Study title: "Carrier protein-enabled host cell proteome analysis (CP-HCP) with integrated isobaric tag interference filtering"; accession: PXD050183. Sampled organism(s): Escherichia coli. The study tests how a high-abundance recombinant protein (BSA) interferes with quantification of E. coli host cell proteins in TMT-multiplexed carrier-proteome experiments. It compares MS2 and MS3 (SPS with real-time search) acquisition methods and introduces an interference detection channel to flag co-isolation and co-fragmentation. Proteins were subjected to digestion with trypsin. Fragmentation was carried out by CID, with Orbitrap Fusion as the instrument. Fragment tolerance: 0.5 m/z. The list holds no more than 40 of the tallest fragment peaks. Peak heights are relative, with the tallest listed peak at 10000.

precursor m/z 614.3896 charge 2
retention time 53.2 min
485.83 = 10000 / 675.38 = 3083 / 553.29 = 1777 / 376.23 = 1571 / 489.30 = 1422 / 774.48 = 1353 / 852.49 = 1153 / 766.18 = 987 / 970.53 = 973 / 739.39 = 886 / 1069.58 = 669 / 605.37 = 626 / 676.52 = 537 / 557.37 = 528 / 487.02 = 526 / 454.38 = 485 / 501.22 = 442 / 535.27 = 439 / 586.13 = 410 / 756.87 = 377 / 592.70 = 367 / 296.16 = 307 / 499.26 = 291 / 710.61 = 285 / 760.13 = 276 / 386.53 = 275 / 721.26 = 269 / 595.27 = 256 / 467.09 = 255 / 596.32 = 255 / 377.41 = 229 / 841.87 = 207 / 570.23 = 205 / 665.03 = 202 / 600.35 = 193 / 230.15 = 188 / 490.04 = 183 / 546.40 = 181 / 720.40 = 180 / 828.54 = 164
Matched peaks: 376.23 (y1), 489.30 (y2), 675.38 (y3), 774.48 (y4), 970.53 (y6), 485.83 (y6²⁺), 1069.58 (y7), 553.29 (b6), 739.39 (b7), 852.49 (b8), 721.26 (b7-H2O), 230.15 (a3), 605.37 (precursor-H2O²⁺), 377.41 (y1 M+1), 676.52 (y3 M+1)
Candidate: TGVPVVWIK[+229.1629] (almost certain)
Modifications: a TMT 6/10/11-plex tag on K9; Calculated mass: 1226.7590 Da; Mass error: +4.6 ppm; Intensity explained: 75%; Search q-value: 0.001; Source protein: NADH-quinone oxidoreductase subunit C/D (nuoC, Q8XCW9); Position in protein: 45-53; Taxon: Escherichia coli; Stretches of unproven order: T1-G2, P4-V5